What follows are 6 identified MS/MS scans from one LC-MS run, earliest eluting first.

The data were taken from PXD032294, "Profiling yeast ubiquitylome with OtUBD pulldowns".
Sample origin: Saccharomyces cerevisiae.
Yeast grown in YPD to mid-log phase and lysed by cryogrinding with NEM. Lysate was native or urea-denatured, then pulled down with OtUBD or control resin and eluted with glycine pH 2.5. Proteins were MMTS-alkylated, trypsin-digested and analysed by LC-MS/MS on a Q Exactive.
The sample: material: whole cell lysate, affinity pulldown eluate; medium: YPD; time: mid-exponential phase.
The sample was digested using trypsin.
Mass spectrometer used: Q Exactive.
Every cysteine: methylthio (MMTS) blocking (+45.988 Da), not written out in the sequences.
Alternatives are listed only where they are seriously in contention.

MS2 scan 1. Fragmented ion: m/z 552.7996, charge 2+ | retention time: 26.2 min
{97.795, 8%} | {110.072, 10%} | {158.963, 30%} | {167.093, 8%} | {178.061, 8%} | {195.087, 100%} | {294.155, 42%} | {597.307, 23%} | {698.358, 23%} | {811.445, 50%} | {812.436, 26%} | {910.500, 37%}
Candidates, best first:
#1 GHVLTPHSTR (probable, 90%)
Formula: C47H77N17O14 | Explained intensity: 80% | Protein's organism: Saccharomyces cerevisiae | Residues whose order the peaks leave open: G1-H2, P6-R10
Ions assigned:
{97.795, 8%} = none | {110.072, 10%} = H immonium | {158.963, 30%} = none | {167.093, 8%} = a2 | {178.061, 8%} = none | {195.087, 100%} = b2 | {294.155, 42%} = b3 | {597.307, 23%} = y5 | {698.358, 23%} = y6 | {811.445, 50%} = y7 | {812.436, 26%} = none | {910.500, 37%} = y8

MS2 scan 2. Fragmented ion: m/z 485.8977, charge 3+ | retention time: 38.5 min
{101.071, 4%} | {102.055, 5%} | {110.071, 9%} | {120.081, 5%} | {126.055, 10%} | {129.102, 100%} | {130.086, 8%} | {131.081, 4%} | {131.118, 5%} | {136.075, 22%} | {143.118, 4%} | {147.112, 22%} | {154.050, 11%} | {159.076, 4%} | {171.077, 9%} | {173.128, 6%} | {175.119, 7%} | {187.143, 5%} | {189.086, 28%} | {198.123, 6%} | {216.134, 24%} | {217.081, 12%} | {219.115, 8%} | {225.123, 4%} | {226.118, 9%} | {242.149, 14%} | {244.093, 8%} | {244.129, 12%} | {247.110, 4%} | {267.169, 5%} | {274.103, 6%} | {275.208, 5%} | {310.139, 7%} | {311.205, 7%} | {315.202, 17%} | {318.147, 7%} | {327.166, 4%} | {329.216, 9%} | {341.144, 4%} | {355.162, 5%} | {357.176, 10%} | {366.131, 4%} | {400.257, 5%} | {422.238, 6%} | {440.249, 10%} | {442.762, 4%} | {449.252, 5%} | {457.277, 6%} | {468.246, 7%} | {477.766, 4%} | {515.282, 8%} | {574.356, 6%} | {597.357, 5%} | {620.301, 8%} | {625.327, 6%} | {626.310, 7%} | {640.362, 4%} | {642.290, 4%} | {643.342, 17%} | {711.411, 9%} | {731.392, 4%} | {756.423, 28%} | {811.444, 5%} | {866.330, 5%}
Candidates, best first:
#1 SESDYYHAEVKK (probable, 90%)
Formula: C64H94N16O23 | Explained intensity: 38% | Protein's organism: Saccharomyces cerevisiae | Residues whose order the peaks leave open: S1-E2, S3-Y6, A8-V10
Ions assigned:
{101.071, 4%} = none | {102.055, 5%} = E immonium | {110.071, 9%} = H immonium | {120.081, 5%} = none | {126.055, 10%} = none | {129.102, 100%} = y1-H2O | {130.086, 8%} = y1-NH3 | {131.081, 4%} = none | {131.118, 5%} = none | {136.075, 22%} = Y immonium | {143.118, 4%} = none | {147.112, 22%} = y1 | {154.050, 11%} = none | {159.076, 4%} = none | {171.077, 9%} = none | {173.128, 6%} = none | {175.119, 7%} = none | {187.143, 5%} = none | {189.086, 28%} = a2 | {198.123, 6%} = none | {216.134, 24%} = none | {217.081, 12%} = b2 | {219.115, 8%} = none | {225.123, 4%} = none | {226.118, 9%} = none | {242.149, 14%} = none | {244.093, 8%} = none | {244.129, 12%} = none | {247.110, 4%} = none | {267.169, 5%} = none | {274.103, 6%} = none | {275.208, 5%} = y2 | {310.139, 7%} = none | {311.205, 7%} = none | {315.202, 17%} = none | {318.147, 7%} = none | {327.166, 4%} = none | {329.216, 9%} = none | {341.144, 4%} = none | {355.162, 5%} = none | {357.176, 10%} = none | {366.131, 4%} = int(SDY) | {400.257, 5%} = none | {422.238, 6%} = none | {440.249, 10%} = none | {442.762, 4%} = none | {449.252, 5%} = none | {457.277, 6%} = none | {468.246, 7%} = none | {477.766, 4%} = none | {515.282, 8%} = none | {574.356, 6%} = y5 | {597.357, 5%} = none | {620.301, 8%} = y10²⁺ | {625.327, 6%} = none | {626.310, 7%} = none | {640.362, 4%} = none | {642.290, 4%} = none | {643.342, 17%} = none | {711.411, 9%} = y6 | {731.392, 4%} = none | {756.423, 28%} = none | {811.444, 5%} = none | {866.330, 5%} = none

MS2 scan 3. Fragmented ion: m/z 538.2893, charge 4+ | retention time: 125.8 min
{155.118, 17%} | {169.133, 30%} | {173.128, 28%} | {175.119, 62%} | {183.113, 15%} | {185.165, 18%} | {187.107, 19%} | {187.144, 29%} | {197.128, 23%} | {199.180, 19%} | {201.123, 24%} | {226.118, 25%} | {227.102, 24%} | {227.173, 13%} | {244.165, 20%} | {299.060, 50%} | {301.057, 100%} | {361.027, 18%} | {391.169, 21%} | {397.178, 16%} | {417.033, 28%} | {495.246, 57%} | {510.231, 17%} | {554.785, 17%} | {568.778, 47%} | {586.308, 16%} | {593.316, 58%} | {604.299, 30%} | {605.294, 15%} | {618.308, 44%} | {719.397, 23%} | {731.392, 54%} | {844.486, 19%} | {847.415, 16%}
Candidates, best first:
#1 REHGLPQGNFAVIIDGDALK (probable, 90%)
Formula: C95H152N28O29 | Explained intensity: 31% | Protein's organism: Saccharomyces cerevisiae | Residues whose order the peaks leave open: R1-L5, P6-N9, D15-K20
Ions assigned:
{155.118, 17%} = none | {169.133, 30%} = none | {173.128, 28%} = none | {175.119, 62%} = none | {183.113, 15%} = none | {185.165, 18%} = none | {187.107, 19%} = none | {187.144, 29%} = none | {197.128, 23%} = none | {199.180, 19%} = none | {201.123, 24%} = none | {226.118, 25%} = none | {227.102, 24%} = none | {227.173, 13%} = none | {244.165, 20%} = none | {299.060, 50%} = none | {301.057, 100%} = none | {361.027, 18%} = none | {391.169, 21%} = none | {397.178, 16%} = none | {417.033, 28%} = none | {495.246, 57%} = b9²⁺ | {510.231, 17%} = none | {554.785, 17%} = none | {568.778, 47%} = b10²⁺ | {586.308, 16%} = none | {593.316, 58%} = b5 | {604.299, 30%} = b11²⁺ | {605.294, 15%} = none | {618.308, 44%} = y6 | {719.397, 23%} = none | {731.392, 54%} = y7 | {844.486, 19%} = y8 | {847.415, 16%} = none

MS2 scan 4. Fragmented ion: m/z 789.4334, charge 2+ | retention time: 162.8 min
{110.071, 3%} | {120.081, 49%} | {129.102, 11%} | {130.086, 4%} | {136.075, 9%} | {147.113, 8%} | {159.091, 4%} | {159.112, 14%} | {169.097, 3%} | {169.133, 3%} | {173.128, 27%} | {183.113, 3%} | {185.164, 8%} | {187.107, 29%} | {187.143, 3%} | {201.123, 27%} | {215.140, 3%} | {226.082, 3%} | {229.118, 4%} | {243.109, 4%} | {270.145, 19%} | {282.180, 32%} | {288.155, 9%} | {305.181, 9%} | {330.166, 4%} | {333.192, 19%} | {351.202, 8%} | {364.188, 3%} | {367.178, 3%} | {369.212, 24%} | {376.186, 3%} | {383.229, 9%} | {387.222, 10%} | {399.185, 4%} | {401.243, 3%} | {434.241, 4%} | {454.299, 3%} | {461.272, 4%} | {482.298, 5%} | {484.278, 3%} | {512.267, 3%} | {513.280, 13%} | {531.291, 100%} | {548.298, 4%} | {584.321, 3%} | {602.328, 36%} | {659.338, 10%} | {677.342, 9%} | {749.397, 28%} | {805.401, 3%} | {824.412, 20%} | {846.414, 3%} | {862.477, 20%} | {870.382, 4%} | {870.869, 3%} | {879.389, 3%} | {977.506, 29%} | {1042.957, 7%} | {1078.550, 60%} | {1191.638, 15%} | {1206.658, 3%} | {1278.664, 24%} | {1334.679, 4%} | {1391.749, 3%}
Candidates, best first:
#1 VSLSITDLFAPTWK (confident, 99%)
Formula: C75H116N16O21 | Explained intensity: 81% | Protein's organism: Saccharomyces cerevisiae | Residues whose order the peaks leave open: V1-S2
Ions assigned:
{110.071, 3%} = none | {120.081, 49%} = F immonium | {129.102, 11%} = y1-H2O | {130.086, 4%} = y1-NH3 | {136.075, 9%} = none | {147.113, 8%} = y1 | {159.091, 4%} = W immonium | {159.112, 14%} = a2 | {169.097, 3%} = b2-H2O | {169.133, 3%} = none | {173.128, 27%} = int(SL-CO) | {183.113, 3%} = int(SL-H2O) | {185.164, 8%} = none | {187.107, 29%} = b2 | {187.143, 3%} = int(IT-CO) | {201.123, 27%} = int(SL) | {215.140, 3%} = int(IT) | {226.082, 3%} = none | {229.118, 4%} = int(DL) | {243.109, 4%} = none | {270.145, 19%} = int(APT) | {282.180, 32%} = b3-H2O | {288.155, 9%} = int(SLS) | {305.181, 9%} = none | {330.166, 4%} = int(ITD) | {333.192, 19%} = y2 | {351.202, 8%} = none | {364.188, 3%} = none | {367.178, 3%} = none | {369.212, 24%} = b4-H2O | {376.186, 3%} = int(DLF) | {383.229, 9%} = none | {387.222, 10%} = b4 | {399.185, 4%} = none | {401.243, 3%} = none | {434.241, 4%} = y3 | {454.299, 3%} = none | {461.272, 4%} = none | {482.298, 5%} = b5-H2O | {484.278, 3%} = none | {512.267, 3%} = none | {513.280, 13%} = y4-H2O | {531.291, 100%} = y4 | {548.298, 4%} = none | {584.321, 3%} = y5-H2O | {602.328, 36%} = y5 | {659.338, 10%} = none | {677.342, 9%} = none | {749.397, 28%} = y6 | {805.401, 3%} = none | {824.412, 20%} = none | {846.414, 3%} = none | {862.477, 20%} = y7 | {870.382, 4%} = none | {870.869, 3%} = none | {879.389, 3%} = none | {977.506, 29%} = y8 | {1042.957, 7%} = none | {1078.550, 60%} = y9 | {1191.638, 15%} = y10 | {1206.658, 3%} = none | {1278.664, 24%} = y11 | {1334.679, 4%} = none | {1391.749, 3%} = y12

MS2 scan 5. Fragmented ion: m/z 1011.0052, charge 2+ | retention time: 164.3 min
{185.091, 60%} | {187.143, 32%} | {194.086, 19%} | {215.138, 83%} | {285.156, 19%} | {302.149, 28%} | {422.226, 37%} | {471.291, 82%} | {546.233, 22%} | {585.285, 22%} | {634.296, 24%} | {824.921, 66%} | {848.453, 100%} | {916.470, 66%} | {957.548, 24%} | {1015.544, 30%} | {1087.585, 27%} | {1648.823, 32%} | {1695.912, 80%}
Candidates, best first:
#1 TSPSPGFFNAVFALYSSTK (probable, 90%)
Formula: C95H137N21O28 | Explained intensity: 38% | Protein's organism: Saccharomyces cerevisiae | Residues whose order the peaks leave open: T1-S4, P5-A10, F12-L14, S16-K19
Ions assigned:
{185.091, 60%} = none | {187.143, 32%} = none | {194.086, 19%} = none | {215.138, 83%} = none | {285.156, 19%} = int(NAV) | {302.149, 28%} = int(PGF) | {422.226, 37%} = y4 | {471.291, 82%} = none | {546.233, 22%} = none | {585.285, 22%} = y5 | {634.296, 24%} = int(PGFFNA) | {824.921, 66%} = y15²⁺ | {848.453, 100%} = none | {916.470, 66%} = y8 | {957.548, 24%} = none | {1015.544, 30%} = y9 | {1087.585, 27%} = none | {1648.823, 32%} = y15 | {1695.912, 80%} = none

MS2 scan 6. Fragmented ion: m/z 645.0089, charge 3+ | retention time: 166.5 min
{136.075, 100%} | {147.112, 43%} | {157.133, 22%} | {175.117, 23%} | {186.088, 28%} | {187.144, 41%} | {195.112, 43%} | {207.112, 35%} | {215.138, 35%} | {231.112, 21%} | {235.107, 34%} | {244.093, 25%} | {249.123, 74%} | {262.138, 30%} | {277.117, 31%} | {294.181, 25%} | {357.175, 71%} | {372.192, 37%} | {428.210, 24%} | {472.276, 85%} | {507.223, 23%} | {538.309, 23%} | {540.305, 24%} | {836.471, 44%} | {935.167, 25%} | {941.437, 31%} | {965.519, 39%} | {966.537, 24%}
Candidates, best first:
#1 QDIIGQEALENALLMFK (probable, 90%)
Formula: C86H141N21O27S | Explained intensity: 25% | Protein's organism: Saccharomyces cerevisiae | Residues whose order the peaks leave open: Q1-D2, I4-L9, N11-L13, L14-M15
Ions assigned:
{136.075, 100%} = none | {147.112, 43%} = y1 | {157.133, 22%} = none | {175.117, 23%} = none | {186.088, 28%} = none | {187.144, 41%} = none | {195.112, 43%} = none | {207.112, 35%} = none | {215.138, 35%} = none | {231.112, 21%} = none | {235.107, 34%} = none | {244.093, 25%} = b2 | {249.123, 74%} = none | {262.138, 30%} = none | {277.117, 31%} = none | {294.181, 25%} = y2 | {357.175, 71%} = b3 | {372.192, 37%} = none | {428.210, 24%} = none | {472.276, 85%} = none | {507.223, 23%} = none | {538.309, 23%} = y4 | {540.305, 24%} = none | {836.471, 44%} = y7 | {935.167, 25%} = none | {941.437, 31%} = none | {965.519, 39%} = y8 | {966.537, 24%} = none